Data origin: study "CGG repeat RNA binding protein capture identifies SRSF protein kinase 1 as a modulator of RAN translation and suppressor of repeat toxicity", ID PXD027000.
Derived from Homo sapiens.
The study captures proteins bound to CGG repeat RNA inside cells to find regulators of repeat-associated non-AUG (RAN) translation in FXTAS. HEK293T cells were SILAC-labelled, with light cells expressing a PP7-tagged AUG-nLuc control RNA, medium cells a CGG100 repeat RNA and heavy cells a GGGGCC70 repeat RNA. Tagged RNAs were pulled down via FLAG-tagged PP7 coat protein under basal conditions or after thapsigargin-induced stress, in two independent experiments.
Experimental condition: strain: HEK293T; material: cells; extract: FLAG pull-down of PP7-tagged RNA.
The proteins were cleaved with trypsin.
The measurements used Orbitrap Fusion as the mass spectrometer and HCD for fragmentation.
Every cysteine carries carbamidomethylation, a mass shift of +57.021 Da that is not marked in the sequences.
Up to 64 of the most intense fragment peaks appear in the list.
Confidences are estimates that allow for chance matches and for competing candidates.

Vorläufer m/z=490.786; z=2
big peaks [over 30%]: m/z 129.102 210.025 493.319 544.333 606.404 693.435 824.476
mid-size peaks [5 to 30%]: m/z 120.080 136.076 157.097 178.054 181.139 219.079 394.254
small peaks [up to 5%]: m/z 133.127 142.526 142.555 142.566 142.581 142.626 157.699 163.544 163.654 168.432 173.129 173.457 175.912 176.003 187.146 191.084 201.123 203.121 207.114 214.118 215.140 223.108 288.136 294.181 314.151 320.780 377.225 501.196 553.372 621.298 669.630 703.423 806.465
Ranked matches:
- GVMSLVNVR[Label:13C(6)]: 99%
Chemical formula: C35[13C]6H75N13O12S
Monoisotopic mass: 979.5580 Da
Matched intensity: 63%
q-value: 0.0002
Precursor neutral mass: 979.557 Da
Fragment assignments:
y6: 693.435
y7: 824.476
y4: 493.319
a2: 129.102
y5: 606.404
y3: 394.254
y1: 181.139
b2: 157.097
MS internal: 219.079
y3-NH3: 377.225
MS-CO internal: 191.084
b3: 288.136
SL-CO internal: 173.129
y7-H2O: 806.465
VN internal: 214.118
SL internal: 201.123